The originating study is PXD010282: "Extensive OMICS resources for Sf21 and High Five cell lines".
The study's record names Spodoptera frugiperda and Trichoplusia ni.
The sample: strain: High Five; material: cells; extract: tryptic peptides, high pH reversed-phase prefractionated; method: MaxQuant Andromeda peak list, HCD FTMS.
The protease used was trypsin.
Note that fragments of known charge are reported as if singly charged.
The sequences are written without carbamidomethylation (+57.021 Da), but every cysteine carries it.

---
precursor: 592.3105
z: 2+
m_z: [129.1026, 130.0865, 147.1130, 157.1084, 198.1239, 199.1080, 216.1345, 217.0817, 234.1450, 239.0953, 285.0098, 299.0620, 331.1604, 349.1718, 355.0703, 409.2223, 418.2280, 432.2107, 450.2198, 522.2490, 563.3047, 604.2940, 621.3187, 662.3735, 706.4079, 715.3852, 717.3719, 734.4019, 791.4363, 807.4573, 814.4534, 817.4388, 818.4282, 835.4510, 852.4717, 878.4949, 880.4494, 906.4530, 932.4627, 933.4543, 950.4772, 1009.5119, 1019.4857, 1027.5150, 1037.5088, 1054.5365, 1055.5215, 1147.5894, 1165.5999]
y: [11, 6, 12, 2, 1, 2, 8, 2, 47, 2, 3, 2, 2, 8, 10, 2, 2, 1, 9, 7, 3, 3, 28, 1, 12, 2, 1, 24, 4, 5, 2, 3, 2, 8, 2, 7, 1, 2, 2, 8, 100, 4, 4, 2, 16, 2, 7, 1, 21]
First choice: RFSMVITDSK
Confidence in the match: near certain, 99%
Lower-ranked matches: none found
Calculated monoisotopic mass: 1182.6067 Da; Precursor error: -0.2 ppm; Intensity explained: 82%; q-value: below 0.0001; From protein: Peroxiredoxin-5 (LOC113497711, A0A7E5VYL1); Position in protein: 157-166; Observed mass: 1182.606 Da
Fragment annotation:
m/z 129.1026: y1-H2O+
m/z 130.0865: y1-NH3+
m/z 147.1130: y1+
m/z 216.1345: y2-H2O+
m/z 217.0817: int. TD
m/z 234.1450: y2+
m/z 331.1604: y3-H2O+
m/z 349.1718: y3+
m/z 409.2223: b7-H2O++
m/z 418.2280: b7++
m/z 432.2107: y4-H2O+
m/z 450.2198: y4+
m/z 522.2490: b4+
m/z 563.3047: y5+
m/z 604.2940: b5-NH3+
m/z 621.3187: b5+
m/z 662.3735: y6+
m/z 706.4079: a6+
m/z 717.3719: b6-NH3+
m/z 734.4019: b6+
m/z 807.4573: a7+
m/z 817.4388: b7-H2O+
m/z 818.4282: b7-NH3+
m/z 835.4510: b7+
m/z 880.4494: y8+
m/z 932.4627: b8-H2O+
m/z 933.4543: b8-NH3+
m/z 950.4772: b8+
m/z 1009.5119: y9-H2O+
m/z 1027.5150: y9+
m/z 1037.5088: b9+